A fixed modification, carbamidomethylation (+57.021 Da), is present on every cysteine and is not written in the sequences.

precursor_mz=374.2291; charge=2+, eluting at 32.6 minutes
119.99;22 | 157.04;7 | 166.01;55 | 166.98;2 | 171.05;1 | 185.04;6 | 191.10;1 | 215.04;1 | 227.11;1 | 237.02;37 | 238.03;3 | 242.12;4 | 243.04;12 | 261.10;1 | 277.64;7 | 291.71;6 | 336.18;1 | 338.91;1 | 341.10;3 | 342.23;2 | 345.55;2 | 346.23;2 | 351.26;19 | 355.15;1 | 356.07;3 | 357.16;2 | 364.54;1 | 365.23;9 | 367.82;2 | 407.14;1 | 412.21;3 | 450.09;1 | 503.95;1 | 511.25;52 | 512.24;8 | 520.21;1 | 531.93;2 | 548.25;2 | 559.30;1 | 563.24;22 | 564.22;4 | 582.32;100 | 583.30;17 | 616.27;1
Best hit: ALRAVAF
Match confidence: 0.99
PTMs: none | Mass error: -0.3 ppm | Bond coverage: 5 of 6 | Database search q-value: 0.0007 | Peptide ends: one end was not made by the enzyme
Fragment matches: y1 +F at 166.01 | y2 +A at 237.02 | y5 +RAV at 563.24 | b2 +AL at 185.04 | b3 +R at 341.10 | b4 +A at 412.21 | b5 +V at 511.25 | b6 +A at 582.32 | a2 at 157.04 | p-H2O 2+ at 365.23 | immonium F at 119.99 | b5 iso1 at 512.24 | b6 iso1 at 583.30

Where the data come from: Conditions of this sample: run type: standard; material: synthetic tryptic peptide pool. Tandem mass spectra were obtained on Orbitrap Fusion ETD by means of CID fragmentation. MS2 resolution: low (0.5 m/z tolerance). These are synthetic peptides, not a digest.